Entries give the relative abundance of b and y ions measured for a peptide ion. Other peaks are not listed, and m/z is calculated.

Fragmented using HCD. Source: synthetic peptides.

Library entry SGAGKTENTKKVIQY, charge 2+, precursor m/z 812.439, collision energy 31
145.061 | 5 "b2"
182.081 | 3 "y1"
216.098 | 6 "b3"
273.119 | 7 "b4"
310.140 | 39 "y2"
401.214 | 16 "b5"
423.224 | 16 "y3"
502.262 | 17 "b6"
522.292 | 3 "y4"
551.796 | 16 "b11++"
601.330 | 46 "b12++"
631.305 | 14 "b7"
650.387 | 21 "y5"
657.872 | 74 "b13++"
676.383 | 7 "y11++"
704.893 | 18 "y12++"
721.902 | 100 "b14++"
740.412 | 12 "y13++"
745.348 | 10 "b8"
768.923 | 4 "y14++"
778.482 | 6 "y6"
846.395 | 9 "b9"
879.530 | 6 "y7"
974.490 | 17 "b10"
993.573 | 7 "y8"
1102.585 | 18 "b11"
1122.615 | 11 "y9"
1201.654 | 31 "b12"
1223.663 | 19 "y10"
1314.738 | 36 "b13"

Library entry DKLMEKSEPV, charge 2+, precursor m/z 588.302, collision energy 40
118.086 | 4 "y1"
215.139 | 100 "y2"
244.129 | 25 "b2"
309.152 | 3 "b5++"
344.182 | 1 "y3"
357.213 | 21 "b3"
410.199 | 1 "y7++"
488.254 | 5 "b4"
529.763 | 1 "b9++"
559.309 | 6 "y5"
617.296 | 5 "b5"
688.351 | 4 "y6"
745.391 | 2 "b6"
819.392 | 6 "y7"
832.423 | 1 "b7"
932.476 | 2 "y8"
961.466 | 3 "b8"

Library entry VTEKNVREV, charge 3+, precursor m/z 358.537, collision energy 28
118.086 | 3 "y1"
201.123 | 5 "b2"
247.129 | 1 "y2"
372.722 | 49 "y6++"
403.230 | 24 "y3"
414.240 | 2 "b7++"
437.243 | 14 "y7++"
478.762 | 12 "b8++"
487.767 | 93 "y8++"
502.298 | 29 "y4"
572.304 | 2 "b5"
616.341 | 100 "y5"
744.436 | 72 "y6"
873.479 | 6 "y7"

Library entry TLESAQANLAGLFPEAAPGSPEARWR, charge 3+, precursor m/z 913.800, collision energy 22
175.119 | 1 "y1"
215.139 | 67 "b2"
294.672 | 1 "y4++"
344.182 | 32 "b3"
407.720 | 6 "y6++"
431.214 | 14 "b4"
479.746 | 2 "y8++"
502.251 | 17 "b5"
528.273 | 41 "y9++"
563.791 | 9 "y10++"
599.310 | 6 "y11++"
630.309 | 17 "b6"
663.831 | 2 "y12++"
701.346 | 17 "b7"
712.357 | 41 "y13++"
785.892 | 37 "y14++"
815.389 | 5 "b8"
842.434 | 33 "y15++"
870.944 | 79 "y16++"
906.463 | 100 "y17++"
928.473 | 16 "b9"
963.005 | 27 "y18++"
999.511 | 9 "b10"
1020.026 | 70 "y19++"
1055.538 | 85 "y9"
1055.545 | 85 "y20++"
1056.532 | 41 "b11"
1119.574 | 70 "y21++"
1155.093 | 27 "y22++"
1169.616 | 5 "b12"
1190.101 | 5 "b24++"
1198.609 | 56 "y23++"
1263.130 | 52 "y24++"
1316.684 | 4 "b13"
1684.854 | 1 "b17"